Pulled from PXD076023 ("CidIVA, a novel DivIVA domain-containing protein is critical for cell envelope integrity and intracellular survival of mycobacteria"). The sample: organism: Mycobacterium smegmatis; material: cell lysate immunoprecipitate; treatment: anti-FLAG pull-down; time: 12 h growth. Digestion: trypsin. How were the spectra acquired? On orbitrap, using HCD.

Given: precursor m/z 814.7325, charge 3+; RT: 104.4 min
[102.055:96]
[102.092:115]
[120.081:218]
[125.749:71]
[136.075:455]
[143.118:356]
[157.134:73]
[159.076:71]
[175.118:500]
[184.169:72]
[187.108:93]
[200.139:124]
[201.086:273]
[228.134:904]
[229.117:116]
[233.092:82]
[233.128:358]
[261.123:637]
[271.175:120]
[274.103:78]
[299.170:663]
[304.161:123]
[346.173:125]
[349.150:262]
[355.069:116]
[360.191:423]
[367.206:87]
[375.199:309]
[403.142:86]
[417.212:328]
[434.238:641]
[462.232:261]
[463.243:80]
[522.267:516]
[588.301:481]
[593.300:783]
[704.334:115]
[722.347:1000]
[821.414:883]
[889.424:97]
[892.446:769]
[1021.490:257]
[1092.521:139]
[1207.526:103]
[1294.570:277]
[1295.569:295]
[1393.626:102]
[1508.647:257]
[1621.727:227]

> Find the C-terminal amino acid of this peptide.
Arginine, written R.

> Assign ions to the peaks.
y(1) at 175.118 | y(2) at 304.161 | y(3) at 375.199 | y(4) at 522.267 | y(5) at 593.300 | y(8) at 892.446 | y(9) at 1021.490 | y(10) at 1092.521 | y(12) at 1294.570 | b(3) at 228.134 | b(4) at 299.170 | b(5) at 462.232 | b(7) at 722.347 | b(8) at 821.414 | b(7)-18 at 704.334 | a(3) at 200.139 | a(4) at 271.175 | a(5) at 434.238 | int VS at 187.108 | int AE at 201.086 | int LD at 229.117 | int YP-28 at 233.128 | int YP at 261.123 | int SDA at 274.103 | int PYV at 360.191 | int SDAE at 403.142 | int PYVLD at 588.301 | immonium E at 102.055 | immonium F at 120.081 | immonium Y at 136.075 | y(12)+i at 1295.569

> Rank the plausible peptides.
GGIAYPYVLDVSDAEAVEAFAER (near certain, 99%)

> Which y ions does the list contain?
y1, y2, y3, y4, y5, y8, y9, y10 and y12.

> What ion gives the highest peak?
Peak m/z 722.347 -> b(7): the first 7 residues (GGIAYPY), charge 1+.

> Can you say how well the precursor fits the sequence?
The deviation from the calculated m/z of 814.7323 is +0.2 ppm.

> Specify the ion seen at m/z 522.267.
m/z: 522.267 | Ion: y(4) | Description: the last 4 residues (FAER), charge 1+